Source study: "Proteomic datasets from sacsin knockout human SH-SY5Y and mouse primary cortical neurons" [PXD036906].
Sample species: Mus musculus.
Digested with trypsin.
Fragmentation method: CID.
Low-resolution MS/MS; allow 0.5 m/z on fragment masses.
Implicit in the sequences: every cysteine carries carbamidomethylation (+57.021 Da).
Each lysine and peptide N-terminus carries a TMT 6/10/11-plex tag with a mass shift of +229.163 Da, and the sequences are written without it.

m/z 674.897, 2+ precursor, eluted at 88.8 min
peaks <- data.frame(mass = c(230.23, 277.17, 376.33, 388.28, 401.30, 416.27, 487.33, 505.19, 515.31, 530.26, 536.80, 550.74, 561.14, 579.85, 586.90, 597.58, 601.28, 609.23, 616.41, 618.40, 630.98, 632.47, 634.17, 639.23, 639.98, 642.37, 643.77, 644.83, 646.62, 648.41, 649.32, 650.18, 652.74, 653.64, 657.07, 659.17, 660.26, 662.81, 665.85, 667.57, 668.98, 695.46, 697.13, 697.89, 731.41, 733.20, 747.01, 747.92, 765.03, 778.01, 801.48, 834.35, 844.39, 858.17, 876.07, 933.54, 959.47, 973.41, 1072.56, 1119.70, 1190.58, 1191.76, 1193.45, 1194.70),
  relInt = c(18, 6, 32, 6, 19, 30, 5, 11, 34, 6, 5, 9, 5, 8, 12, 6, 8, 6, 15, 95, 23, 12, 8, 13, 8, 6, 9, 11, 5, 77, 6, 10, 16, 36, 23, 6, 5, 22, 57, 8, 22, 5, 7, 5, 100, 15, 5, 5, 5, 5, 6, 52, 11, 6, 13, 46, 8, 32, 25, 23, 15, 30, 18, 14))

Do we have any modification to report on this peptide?
No modifications to list.

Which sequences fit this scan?
WVTDIEK
Certainty: confident

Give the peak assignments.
[(376.33, "y1"), (388.28, "a1"), (416.27, "b1"), (505.19, "y2"), (515.31, "b2"), (601.28, "y3-NH3"), (616.41, "b3"), (618.40, "y3"), (665.85, "precursor-H2O(2+)"), (731.41, "b4"), (834.35, "y5"), (844.39, "b5"), (933.54, "y6"), (973.41, "b6")]

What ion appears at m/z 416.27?
mz=416.27; ion=b1; description=the first residue (W), charge 1+

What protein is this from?
Polyglutamylase complex subunit TTLL1 (Ttll1, Q91V51), residues 7 to 13.

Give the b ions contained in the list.
b1, b2, b3, b4, b5 and b6.